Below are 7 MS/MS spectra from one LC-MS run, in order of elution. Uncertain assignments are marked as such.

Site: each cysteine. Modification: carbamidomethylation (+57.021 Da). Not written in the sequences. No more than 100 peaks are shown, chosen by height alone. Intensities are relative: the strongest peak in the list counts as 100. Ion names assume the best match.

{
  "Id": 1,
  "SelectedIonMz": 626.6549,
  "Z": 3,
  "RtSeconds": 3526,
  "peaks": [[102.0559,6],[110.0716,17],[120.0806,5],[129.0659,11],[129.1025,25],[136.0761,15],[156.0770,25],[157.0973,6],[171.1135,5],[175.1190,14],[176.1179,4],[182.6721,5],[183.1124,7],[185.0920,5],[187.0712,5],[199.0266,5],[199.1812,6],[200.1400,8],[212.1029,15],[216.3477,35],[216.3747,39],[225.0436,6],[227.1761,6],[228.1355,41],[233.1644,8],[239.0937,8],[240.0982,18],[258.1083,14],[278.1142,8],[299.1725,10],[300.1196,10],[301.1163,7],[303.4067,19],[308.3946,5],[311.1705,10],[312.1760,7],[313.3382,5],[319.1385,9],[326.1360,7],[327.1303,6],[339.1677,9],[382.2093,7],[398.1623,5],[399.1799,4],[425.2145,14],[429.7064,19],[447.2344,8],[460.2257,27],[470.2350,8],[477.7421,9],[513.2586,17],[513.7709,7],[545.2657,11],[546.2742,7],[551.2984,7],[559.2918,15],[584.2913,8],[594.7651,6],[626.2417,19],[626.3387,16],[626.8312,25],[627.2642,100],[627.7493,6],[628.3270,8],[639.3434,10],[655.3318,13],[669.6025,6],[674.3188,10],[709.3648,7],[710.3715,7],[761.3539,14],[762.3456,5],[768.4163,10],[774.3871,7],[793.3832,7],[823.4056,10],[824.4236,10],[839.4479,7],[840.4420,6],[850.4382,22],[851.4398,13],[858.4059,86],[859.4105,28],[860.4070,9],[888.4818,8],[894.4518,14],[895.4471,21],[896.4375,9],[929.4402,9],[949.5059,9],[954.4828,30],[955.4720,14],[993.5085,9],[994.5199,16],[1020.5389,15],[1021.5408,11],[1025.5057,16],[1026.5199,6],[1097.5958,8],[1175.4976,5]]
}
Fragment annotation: y1 +R 175.1190 | y6 460.2257 | y7 +V 559.2918 | y8 +D 674.3188 | y9 +S 761.3539 | y10 +P 858.4059 | y10++ 429.7064 | y11 +A 929.4402 | b7 639.3434 | b9 +PN 850.4382 | b10 +V 949.5059 | b11 +A 1020.5389 | b7-H2O++ 311.1705 | internal PSD 300.1196 | internal TD(-h2o)GA 327.1303 | internal APNV 382.2093 | b9 iso1 851.4398 | y10 iso1 859.4105 | y10 iso2 860.4070 | b11 iso1 1021.5408
Proposed peptide: IKTD(-h2o)GAAPNVAPSDVGGGGGR (very low, 25%); else IKT(-h2o)DGAAPNVAPSDVGGGGGR (very low, 10%)
The doubt is over which residue is modified.
Measured neutral mass: 1876.943 Da

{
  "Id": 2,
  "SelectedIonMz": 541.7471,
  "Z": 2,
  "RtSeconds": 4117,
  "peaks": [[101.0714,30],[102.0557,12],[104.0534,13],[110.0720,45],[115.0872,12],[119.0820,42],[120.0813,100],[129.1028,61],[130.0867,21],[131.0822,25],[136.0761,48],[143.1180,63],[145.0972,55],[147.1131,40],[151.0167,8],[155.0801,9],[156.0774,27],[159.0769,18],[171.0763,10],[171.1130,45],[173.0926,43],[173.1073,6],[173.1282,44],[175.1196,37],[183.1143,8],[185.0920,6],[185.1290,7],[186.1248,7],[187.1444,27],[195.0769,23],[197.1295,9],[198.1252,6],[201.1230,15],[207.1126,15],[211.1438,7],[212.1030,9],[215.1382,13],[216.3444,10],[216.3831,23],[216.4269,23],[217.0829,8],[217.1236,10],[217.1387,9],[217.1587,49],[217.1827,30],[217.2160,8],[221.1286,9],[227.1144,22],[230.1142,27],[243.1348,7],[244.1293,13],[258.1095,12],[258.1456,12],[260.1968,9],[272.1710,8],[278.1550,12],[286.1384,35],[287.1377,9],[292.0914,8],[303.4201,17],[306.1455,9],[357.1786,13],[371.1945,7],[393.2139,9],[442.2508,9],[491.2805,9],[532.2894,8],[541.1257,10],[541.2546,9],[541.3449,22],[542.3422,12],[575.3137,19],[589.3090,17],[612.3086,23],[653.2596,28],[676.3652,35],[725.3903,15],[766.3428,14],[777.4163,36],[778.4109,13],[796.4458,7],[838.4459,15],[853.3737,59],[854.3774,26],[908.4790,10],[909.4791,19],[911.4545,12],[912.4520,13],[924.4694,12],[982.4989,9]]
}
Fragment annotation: y1 +K 147.1131 | y2 +M 278.1550 | y5 +YD(-h2o)D 653.2596 | y6 +I 766.3428 | y7 +S 853.3737 | b2 +TQ 230.1142 | y1-H2O 129.1028 | y1-NH3 130.0867 | b2-H2O 212.1030 | imm. Q 101.0714 | imm. M 104.0534 | imm. Y 136.0761 | y7 iso1 854.3774
Proposed peptide: TQSIYD(-h2o)DMK (low, 45%); else TQSIYDD(-h2o)MK (low, 45%)
The doubt is over which residue is modified.
Protein match: Excitatory amino acid transporter 2 (SLC1A2, P43004); Measured neutral mass: 1081.480 Da

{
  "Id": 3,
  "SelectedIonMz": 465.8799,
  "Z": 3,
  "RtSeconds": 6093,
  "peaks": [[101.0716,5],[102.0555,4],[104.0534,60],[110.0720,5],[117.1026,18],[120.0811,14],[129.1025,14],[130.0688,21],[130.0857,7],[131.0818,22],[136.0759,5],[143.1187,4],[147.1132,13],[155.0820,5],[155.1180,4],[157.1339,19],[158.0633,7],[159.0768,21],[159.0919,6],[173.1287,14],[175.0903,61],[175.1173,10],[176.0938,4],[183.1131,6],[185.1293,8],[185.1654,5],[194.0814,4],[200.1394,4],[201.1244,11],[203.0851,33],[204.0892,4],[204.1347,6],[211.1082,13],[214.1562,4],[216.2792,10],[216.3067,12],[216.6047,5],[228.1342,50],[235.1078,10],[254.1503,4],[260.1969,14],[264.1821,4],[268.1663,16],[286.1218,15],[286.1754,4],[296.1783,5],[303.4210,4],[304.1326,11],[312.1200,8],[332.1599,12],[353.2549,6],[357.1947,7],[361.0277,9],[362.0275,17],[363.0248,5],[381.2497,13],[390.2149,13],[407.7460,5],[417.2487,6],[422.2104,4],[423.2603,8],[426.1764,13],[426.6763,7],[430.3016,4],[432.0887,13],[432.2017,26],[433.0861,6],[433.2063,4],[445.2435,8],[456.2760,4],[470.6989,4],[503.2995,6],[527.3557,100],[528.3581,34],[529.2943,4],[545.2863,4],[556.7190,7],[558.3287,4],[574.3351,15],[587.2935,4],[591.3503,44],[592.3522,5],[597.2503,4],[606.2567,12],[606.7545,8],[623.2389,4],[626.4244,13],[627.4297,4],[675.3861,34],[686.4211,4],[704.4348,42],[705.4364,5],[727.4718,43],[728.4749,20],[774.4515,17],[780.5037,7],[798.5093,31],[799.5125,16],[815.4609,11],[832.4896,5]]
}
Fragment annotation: y1 +R 175.1173 | y3 +PC 432.2017 | y3++ 216.6047 | y4 +L 545.2863 | y7++ +E(ca)VE 470.6989 | y9++ +GD 556.7190 | y10++ +V 606.2567 | b2 +AL 185.1293 | b6 623.2389 | y10-H2O++ 597.2503 | a2 157.1339 | imm. E 102.0555 | y3 iso1 433.2063 | y10++ iso1 606.7545
Proposed peptide: ALVGDEVELPCR with a calcium ion in place of two protons (+37.947 Da); the site is not settled (low, 40%)
Measured neutral mass: 1394.618 Da

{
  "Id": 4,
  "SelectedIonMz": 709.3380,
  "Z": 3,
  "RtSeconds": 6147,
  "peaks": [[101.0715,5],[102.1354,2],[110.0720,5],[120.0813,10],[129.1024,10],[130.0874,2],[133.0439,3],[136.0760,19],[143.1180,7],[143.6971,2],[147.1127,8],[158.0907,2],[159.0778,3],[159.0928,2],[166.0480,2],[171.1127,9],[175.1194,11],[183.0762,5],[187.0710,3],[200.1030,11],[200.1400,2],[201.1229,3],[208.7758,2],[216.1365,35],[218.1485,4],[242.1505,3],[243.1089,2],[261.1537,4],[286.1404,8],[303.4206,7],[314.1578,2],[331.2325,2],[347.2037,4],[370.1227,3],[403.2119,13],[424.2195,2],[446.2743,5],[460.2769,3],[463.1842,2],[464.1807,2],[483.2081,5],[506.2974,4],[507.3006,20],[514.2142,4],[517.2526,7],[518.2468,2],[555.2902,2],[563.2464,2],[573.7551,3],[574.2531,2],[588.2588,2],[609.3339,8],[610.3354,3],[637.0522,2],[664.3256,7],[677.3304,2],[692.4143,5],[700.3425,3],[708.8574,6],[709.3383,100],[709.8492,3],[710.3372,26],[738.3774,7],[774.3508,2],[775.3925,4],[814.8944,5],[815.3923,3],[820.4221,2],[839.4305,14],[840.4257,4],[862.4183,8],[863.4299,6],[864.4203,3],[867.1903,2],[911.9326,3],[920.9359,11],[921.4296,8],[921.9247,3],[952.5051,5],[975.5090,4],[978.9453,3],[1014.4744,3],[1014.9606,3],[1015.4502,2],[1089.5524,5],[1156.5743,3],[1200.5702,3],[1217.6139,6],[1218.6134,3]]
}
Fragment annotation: y1 +R 175.1194 | y3 +AT 347.2037 | y4 +V 446.2743 | y5 +Y 609.3339 | y6 +E 738.3774 | y7 +T 839.4305 | y8 +L 952.5051 | y14++ 814.8944 | y16++ +PD 920.9359 | b2 +VA 171.1127 | b3 +D 286.1404 | b10++ 514.2142 | y1-NH3 158.0907 | y16-H2O++ 911.9326 | a2 143.1180 | prec+++ 709.3383 | imm. H 110.0720 | imm. F 120.0813 | imm. Y 136.0760 | y5 iso1 610.3354 | y14++ iso1 815.3923 | y16++ iso1 921.4296 | y16++ iso2 921.9247
Proposed peptide: VADPDHD(-h2o)HTGFLTEYVATR (low, 55%); else VADPDHDHT(-h2o)GFLTEYVATR (very low, 25%)
The doubt is over which residue is modified.
Measured neutral mass: 2124.992 Da

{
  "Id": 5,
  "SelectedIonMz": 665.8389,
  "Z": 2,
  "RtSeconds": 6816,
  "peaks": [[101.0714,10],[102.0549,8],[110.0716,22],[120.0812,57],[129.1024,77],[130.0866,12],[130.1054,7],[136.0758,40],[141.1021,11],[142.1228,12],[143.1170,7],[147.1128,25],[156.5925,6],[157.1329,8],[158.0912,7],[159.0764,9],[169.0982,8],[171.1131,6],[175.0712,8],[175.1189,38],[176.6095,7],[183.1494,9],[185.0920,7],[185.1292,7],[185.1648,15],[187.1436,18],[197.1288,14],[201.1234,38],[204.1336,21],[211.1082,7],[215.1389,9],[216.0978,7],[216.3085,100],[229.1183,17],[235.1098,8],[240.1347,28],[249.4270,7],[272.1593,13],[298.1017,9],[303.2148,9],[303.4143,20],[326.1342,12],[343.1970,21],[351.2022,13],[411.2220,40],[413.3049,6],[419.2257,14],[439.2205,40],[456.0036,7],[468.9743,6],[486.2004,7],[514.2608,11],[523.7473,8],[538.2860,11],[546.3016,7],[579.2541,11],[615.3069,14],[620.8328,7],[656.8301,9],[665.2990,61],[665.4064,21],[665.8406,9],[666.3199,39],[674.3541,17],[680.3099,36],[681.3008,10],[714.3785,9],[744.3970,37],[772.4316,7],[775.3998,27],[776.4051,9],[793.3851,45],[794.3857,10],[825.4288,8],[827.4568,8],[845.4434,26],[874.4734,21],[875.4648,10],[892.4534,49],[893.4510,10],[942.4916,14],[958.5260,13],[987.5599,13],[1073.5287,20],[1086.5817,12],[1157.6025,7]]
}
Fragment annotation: y1 +K 147.1128 | y2 +G 204.1336 | y3 +F 351.2022 | y4 +Y 514.2608 | y5 +T 615.3069 | y6 +V 714.3785 | y7 +L 827.4568 | y8 +D 942.4916 | y9 +M 1073.5287 | y1-H2O 129.1024 | y1-NH3 130.0866 | b2-H2O 240.1347 | b4-H2O 486.2004 | a1 102.0549 | prec-H2O++ 656.8301 | prec++ 665.8406 | imm. F 120.0812 | imm. Y 136.0758 | y1-H2O iso1 130.1054
Proposed peptide: EKMDLVTYFGK (high, 90%)
Formula: C61H95N13O18S; Measured neutral mass: 1329.663 Da

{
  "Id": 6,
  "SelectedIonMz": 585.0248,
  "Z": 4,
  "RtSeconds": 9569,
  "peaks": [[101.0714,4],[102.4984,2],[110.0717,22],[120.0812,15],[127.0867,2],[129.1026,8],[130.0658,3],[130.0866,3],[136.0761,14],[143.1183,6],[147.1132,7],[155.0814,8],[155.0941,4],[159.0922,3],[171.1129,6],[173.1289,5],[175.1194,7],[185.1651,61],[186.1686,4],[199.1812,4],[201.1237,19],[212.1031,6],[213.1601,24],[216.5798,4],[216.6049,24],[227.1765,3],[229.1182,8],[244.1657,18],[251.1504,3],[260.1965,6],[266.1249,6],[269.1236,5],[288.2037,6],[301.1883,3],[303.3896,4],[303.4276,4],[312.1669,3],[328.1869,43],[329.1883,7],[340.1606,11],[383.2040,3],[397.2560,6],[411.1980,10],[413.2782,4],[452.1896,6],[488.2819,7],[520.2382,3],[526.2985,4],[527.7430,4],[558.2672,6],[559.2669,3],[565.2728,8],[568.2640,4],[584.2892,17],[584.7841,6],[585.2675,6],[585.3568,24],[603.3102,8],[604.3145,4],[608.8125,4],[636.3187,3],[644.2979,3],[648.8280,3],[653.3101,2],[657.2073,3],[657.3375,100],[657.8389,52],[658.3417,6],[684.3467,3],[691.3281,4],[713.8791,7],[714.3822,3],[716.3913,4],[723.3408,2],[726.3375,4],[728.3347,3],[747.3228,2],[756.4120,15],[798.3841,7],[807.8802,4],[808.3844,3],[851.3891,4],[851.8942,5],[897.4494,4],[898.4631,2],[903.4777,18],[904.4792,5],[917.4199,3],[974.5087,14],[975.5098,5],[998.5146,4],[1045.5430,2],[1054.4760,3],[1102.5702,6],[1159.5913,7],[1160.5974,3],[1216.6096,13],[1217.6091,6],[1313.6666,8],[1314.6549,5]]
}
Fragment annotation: y1 +R 175.1194 | y2 +L 288.2037 | y4 +AE 488.2819 | y5 +D 603.3102 | y6 +L 716.3913 | y12++ 726.3375 | y13++ +Y 807.8802 | y14++ +S 851.3891 | b2 +HQ 266.1249 | b4 +AD 452.1896 | b5 +I 565.2728 | b6 +A 636.3187 | b7 +S 723.3408 | b13++ 747.3228 | y11-H2O++ 653.3101 | imm. Q 101.0714 | imm. H 110.0717 | imm. Y 136.0761 | y5 iso1 604.3145 | y13++ iso1 808.3844 | y14++ iso1 851.8942
Proposed peptide: HQADIASYQEAIQQLDAELR with a calcium ion in place of two protons (+37.947 Da); the site is not settled (moderate, 75%)
Measured neutral mass: 2336.070 Da

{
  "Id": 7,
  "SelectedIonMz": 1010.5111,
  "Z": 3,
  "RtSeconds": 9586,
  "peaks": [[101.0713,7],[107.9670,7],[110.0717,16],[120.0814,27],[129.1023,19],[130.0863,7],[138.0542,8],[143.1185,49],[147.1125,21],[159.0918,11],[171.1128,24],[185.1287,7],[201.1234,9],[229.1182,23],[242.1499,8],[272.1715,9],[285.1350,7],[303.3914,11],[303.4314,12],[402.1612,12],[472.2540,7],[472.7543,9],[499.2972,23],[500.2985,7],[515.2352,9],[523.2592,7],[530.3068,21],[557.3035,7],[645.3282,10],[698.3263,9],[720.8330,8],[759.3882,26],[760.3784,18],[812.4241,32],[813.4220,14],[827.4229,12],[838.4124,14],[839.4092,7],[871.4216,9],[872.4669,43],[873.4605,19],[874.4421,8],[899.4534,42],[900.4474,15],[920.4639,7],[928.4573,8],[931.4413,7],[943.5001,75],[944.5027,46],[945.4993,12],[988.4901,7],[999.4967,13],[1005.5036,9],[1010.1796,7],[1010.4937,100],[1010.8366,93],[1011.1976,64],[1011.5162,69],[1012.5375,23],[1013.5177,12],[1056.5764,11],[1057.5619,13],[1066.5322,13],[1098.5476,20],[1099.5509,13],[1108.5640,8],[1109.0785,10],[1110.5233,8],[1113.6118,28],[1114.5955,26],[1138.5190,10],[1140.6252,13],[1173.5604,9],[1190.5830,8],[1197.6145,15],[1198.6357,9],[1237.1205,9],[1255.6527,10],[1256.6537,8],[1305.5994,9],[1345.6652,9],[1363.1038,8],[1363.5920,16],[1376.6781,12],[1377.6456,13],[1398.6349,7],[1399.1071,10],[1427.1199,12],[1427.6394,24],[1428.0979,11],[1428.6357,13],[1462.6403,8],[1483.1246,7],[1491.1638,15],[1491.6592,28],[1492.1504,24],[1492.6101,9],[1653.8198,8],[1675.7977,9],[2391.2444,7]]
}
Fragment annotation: y2 +PR 272.1715 | y4 +NL 499.2972 | y7 +PTD 812.4241 | y8 +S 899.4534 | y9 +L 1012.5375 | y10 +K 1140.6252 | y11 +D 1255.6527 | y15 1653.8198 | y15++ 827.4229 | y16++ +W 920.4639 | b2 +VE 229.1182 | b10 1190.5830 | b11 +W 1376.6781 | b14 +PSD 1675.7977 | b8-H2O 931.4413 | b10-NH3 1173.5604 | a2 201.1234 | imm. Q 101.0713 | imm. W 159.0918 | y4 iso1 500.2985 | y7 iso1 813.4220 | y11 iso1 1256.6537
Proposed peptide: VELSEQQLQLWPSDVDKLSPTDNLPR plus a sodium ion in place of a proton (+21.982 Da), site not determined (low, 40%)
Measured neutral mass: 3028.511 Da

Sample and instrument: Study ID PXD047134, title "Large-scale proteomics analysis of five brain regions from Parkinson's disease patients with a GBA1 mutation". Species of origin: Homo sapiens. Tissue lysed in 5% SDS, S-Trap digestion with trypsin, nanoUPLC C18 (T3 HSS) 150 min gradient, Q Exactive HFX, data-dependent acquisition Top20. Sample details: material: brain tissue; clinical group: idiopathic Parkinson's disease. The enzyme used for digestion was trypsin. Precursor fragmentation: HCD.